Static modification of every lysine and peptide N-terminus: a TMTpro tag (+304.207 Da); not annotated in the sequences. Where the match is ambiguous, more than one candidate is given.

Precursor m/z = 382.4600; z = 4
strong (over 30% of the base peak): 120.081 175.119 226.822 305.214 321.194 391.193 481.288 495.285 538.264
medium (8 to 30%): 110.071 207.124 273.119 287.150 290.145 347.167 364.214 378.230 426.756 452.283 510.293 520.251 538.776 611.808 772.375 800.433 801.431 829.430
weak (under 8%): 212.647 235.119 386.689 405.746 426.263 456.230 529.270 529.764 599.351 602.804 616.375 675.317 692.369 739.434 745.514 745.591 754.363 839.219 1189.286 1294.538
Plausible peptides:
#1 FFRPHFTDR (0.99)
Mods: only the fixed ones; Molecular formula: C66[13C]7H104N18[15N]2O16; Theoretical neutral mass: 1525.8115 Da; Precursor error: -0.4 ppm; Intensity explained: 61%; Precursor neutral mass: 1525.811 Da; Order not fixed by the main ion series: none
Matched peaks: 110.071 [imm. H] | 120.081 [imm. F] | 175.119 [y1] | 207.124 [PH-CO internal] | 235.119 [PH internal] | 273.119 [y2-NH3] | 290.145 [y2] | 305.214 [tag ion] | 378.230 [b3(2+)] | 386.689 [y6(2+)] | 391.193 [y3] | 426.756 [b4(2+)] | 452.283 [b1] | 456.230 [y7-NH3(2+)] | 495.285 [b5(2+)] | 520.251 [y4-H2O] | 529.270 [y8-H2O(2+)] | 529.764 [y8-NH3(2+)] | 538.264 [y4] | 599.351 [b2] | 675.317 [y5] | 754.363 [y6-H2O] | 772.375 [y6]

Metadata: The digesting enzyme was trypsin. For these measurements the instrument was Orbitrap Fusion Lumos.